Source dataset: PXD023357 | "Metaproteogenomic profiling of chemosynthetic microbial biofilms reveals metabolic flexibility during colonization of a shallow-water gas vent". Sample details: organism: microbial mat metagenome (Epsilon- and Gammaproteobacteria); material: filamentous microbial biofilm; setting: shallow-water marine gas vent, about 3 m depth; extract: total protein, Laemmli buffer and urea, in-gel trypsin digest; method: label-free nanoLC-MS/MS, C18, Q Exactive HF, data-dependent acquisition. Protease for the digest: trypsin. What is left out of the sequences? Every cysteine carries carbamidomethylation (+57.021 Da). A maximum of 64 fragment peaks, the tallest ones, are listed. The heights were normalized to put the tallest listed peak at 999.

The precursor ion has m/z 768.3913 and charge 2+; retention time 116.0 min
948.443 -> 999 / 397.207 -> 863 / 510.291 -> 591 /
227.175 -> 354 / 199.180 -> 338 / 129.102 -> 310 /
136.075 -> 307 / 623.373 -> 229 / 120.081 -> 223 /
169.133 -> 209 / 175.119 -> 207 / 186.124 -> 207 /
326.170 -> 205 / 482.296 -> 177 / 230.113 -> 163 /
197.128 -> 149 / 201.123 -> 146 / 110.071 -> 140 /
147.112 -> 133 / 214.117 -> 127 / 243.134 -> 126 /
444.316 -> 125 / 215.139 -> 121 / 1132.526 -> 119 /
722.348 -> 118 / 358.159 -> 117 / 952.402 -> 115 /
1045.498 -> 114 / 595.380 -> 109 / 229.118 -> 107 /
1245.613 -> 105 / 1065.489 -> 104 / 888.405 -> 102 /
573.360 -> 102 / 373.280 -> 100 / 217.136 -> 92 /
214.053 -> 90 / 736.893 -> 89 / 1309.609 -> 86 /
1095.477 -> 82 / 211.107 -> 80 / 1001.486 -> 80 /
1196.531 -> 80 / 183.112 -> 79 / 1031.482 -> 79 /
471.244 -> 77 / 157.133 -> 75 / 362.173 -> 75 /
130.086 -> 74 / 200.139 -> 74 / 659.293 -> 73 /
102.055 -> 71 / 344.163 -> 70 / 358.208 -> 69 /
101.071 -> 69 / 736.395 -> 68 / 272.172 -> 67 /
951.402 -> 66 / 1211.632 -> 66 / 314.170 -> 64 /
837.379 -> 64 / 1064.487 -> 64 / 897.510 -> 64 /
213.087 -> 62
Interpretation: LILTM(+15.99)PESMSIER [very strong]
Explained intensity: 30%
Cleavages seen: 6 of 12
Observed mass: 1534.768 Da
Order not shown by the fragments: P6-E7, S8-E12
Assignments: 175.12: y1+, 722.35: y6+, 948.44: y8+, 1095.48: y9+, 1196.53: y10+, 1309.61: y11+, 227.18: b2+, 1031.48: y9-CH4SO+, 1132.53: y10-CH4SO+, 1245.61: y11-CH4SO+, 199.18: a2+, 736.40: parent-CH4SO++, 344.16: int(LTM(+15.99)-H2O), 362.17: int(LTM(+15.99)), 102.06: Imm-E, 736.89: parent-CH4SO++ 13C